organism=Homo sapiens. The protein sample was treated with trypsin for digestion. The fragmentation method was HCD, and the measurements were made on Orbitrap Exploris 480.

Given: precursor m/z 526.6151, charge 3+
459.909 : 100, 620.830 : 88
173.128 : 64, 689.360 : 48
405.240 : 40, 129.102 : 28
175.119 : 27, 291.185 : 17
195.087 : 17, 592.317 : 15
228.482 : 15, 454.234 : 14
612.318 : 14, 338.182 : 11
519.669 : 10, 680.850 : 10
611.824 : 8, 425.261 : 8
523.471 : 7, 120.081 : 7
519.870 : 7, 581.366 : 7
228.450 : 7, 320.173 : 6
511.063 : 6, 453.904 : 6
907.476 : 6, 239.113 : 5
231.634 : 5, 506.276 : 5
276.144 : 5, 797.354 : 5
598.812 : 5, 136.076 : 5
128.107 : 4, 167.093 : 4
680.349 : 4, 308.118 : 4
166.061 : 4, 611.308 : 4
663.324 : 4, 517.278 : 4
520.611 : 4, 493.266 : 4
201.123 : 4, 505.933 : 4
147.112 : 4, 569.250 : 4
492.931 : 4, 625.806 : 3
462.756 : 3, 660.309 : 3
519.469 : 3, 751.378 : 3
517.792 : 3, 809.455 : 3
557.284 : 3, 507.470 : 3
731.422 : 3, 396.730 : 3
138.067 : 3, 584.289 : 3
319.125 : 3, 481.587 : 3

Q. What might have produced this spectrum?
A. TVHGMKDLDRHLR, 99%

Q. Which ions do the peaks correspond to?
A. 175.119 [y_1 +R] | 425.261 [y_3 +HL] | 581.366 [y_4 +R] | 291.185 [y_4²⁺] | 405.240 [y_6²⁺ +LD] | 462.756 [y_7²⁺ +D] | 592.317 [y_9²⁺ +MK] | 620.830 [y_10²⁺ +G] | 689.360 [y_11²⁺ +H] | 459.909 [y_11³⁺] | 492.931 [y_12³⁺ +V] | 201.123 [b_2 +TV] | 338.182 [b_3 +H] | 396.730 [y_6-NH3²⁺] | 907.476 [y_7-NH3] | 517.792 [y_8-H2O²⁺] | 611.824 [y_10-H2O²⁺] | 612.318 [y_10-NH3²⁺] | 680.349 [y_11-H2O²⁺] | 680.850 [y_11-NH3²⁺] | 320.173 [b_3-H2O] | 173.128 [a_2] | 520.611 [parent-H2O³⁺] | 167.093 [int(HG-CO)] | 195.087 [int(HG)] | 493.266 [y_12³⁺+i]